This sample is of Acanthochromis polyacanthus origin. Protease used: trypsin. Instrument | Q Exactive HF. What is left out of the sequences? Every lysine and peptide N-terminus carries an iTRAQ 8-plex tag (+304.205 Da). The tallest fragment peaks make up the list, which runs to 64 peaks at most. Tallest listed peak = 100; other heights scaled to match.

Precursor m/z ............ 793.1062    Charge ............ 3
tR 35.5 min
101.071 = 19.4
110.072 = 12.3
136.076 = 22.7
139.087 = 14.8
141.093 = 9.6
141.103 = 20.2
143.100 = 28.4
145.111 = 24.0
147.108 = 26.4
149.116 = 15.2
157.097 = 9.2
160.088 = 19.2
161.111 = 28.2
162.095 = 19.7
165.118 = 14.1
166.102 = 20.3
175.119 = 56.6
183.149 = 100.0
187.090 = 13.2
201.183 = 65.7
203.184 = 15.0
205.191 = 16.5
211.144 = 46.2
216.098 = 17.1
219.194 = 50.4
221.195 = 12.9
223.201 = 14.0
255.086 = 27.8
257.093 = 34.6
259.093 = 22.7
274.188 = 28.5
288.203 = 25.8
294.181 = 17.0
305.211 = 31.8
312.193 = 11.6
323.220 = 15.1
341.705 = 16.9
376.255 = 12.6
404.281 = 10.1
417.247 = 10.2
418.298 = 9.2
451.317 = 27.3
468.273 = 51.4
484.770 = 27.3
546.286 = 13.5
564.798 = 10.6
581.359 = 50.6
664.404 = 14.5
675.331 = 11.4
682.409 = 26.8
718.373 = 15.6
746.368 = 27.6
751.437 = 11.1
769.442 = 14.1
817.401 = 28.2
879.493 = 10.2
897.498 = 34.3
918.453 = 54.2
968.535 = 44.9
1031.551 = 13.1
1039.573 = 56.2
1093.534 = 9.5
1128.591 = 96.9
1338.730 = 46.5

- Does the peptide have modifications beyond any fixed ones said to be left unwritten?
  The answer is no.

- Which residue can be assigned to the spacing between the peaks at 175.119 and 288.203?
  That is a gap of 113.084, so it matches leucine or isoleucine (L/I) (residue mass 113.084).

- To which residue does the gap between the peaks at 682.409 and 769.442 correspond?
  Gap: 87.033 | Match: serine (S) | Residue mass: 87.032

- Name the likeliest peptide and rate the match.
  1) YLTSQAAPLPLTAAEEELR [90%]

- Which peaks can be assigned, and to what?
  183.15: internal PL-CO, 1128.59: y10, 175.12: y1, 1039.57: b7, 918.45: y8, 468.27: b1, 581.36: b2, 1338.73: y12, 211.14: internal PL, 968.54: b6, 897.50: b5, 305.21: intact tag, 817.40: y7, 746.37: y6, 682.41: b3, 288.20: y2, 136.08: immonium Y, 259.09: internal EE, 101.07: immonium Q, 216.10: internal SQ, 294.18: internal PLT-H2O, 664.40: b3-H2O, 769.44: b4, 546.29: y4, 312.19: internal PLT, 675.33: y5, 564.80: y10^2, 879.49: b5-H2O, 417.25: y3

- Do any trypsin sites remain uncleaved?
  The peptide contains none.

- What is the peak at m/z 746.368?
  What appears at m/z 746.368 is y6, namely the last 6 residues (AEEELR), charge 1+.

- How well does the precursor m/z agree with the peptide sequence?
  Calculation gives m/z 793.1021, hence an error of +5.2 ppm.

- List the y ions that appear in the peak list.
  y1, y2, y3, y4, y5, y6, y7, y8, y10 and y12.